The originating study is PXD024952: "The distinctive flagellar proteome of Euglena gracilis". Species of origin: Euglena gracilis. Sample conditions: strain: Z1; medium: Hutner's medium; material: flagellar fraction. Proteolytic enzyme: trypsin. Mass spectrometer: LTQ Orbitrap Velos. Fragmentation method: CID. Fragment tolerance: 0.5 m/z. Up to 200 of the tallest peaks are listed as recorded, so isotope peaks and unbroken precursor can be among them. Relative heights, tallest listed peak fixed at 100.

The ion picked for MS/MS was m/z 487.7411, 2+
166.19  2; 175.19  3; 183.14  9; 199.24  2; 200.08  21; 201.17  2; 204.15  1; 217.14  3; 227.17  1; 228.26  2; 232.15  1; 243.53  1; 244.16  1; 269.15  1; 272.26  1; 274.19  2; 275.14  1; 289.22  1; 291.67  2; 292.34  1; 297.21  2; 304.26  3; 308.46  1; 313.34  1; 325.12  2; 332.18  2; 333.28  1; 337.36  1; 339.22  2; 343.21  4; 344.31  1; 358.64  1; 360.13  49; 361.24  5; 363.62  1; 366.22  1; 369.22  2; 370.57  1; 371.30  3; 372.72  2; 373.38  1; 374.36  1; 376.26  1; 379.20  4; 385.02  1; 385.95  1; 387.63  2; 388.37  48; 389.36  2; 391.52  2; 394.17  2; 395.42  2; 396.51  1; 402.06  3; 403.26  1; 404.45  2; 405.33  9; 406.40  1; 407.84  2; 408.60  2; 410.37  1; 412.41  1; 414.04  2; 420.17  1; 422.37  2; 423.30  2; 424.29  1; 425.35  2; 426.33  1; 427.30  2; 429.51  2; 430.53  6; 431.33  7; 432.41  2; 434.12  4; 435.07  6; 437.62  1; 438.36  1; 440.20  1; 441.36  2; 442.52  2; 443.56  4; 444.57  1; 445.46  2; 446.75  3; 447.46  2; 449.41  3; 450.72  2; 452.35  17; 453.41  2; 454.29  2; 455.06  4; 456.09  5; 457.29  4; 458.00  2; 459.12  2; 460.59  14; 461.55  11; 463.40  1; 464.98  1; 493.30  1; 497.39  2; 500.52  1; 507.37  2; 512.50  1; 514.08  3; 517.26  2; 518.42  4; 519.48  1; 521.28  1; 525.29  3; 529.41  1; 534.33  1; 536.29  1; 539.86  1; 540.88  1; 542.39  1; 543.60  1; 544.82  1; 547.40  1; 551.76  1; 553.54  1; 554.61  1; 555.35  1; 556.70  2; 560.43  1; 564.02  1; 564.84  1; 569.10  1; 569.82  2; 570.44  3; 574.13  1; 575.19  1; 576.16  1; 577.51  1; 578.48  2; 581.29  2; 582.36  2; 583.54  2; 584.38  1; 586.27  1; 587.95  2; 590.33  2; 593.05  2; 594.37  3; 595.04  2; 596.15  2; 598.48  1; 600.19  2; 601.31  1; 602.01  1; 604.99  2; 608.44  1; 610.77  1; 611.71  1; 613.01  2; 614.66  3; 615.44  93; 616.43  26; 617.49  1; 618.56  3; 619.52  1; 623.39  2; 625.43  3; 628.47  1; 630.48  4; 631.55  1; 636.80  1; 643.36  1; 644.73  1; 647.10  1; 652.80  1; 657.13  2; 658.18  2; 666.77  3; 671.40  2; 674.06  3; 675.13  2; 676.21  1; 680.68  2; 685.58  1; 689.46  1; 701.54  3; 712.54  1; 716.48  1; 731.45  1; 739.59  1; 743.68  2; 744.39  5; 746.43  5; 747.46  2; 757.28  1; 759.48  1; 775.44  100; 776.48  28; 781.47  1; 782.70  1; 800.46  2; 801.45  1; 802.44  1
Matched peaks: 175.19 [y1 +R]; 304.26 [y2 +E]; 405.33 [y3 +T]; 518.42 [y4 +I]; 615.44 [y5 +P]; 775.44 [y6 +C(cam)]; 388.37 [y6²⁺]; 452.35 [y7²⁺ +Q]; 200.08 [b2 +AQ]; 360.13 [b3 +C(cam)]; 457.29 [b4 +P]; 570.44 [b5 +I]; 183.14 [b2-NH3]; 343.21 [b3-NH3]; 361.24 [b3+i]; 406.40 [y3+i]; 519.48 [y4+i]; 616.43 [y5+i]; 776.48 [y6+i]
Top hit: AQC(cam)PITER
Posterior probability: 99%
Mods: carbamidomethylation on C3
Molecular formula: C39H67N13O14S
Monoisotopic mass: 973.4651 Da
Error: +2.6 ppm
Explained intensity: 56%
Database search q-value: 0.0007
Residues the ladder does not order: none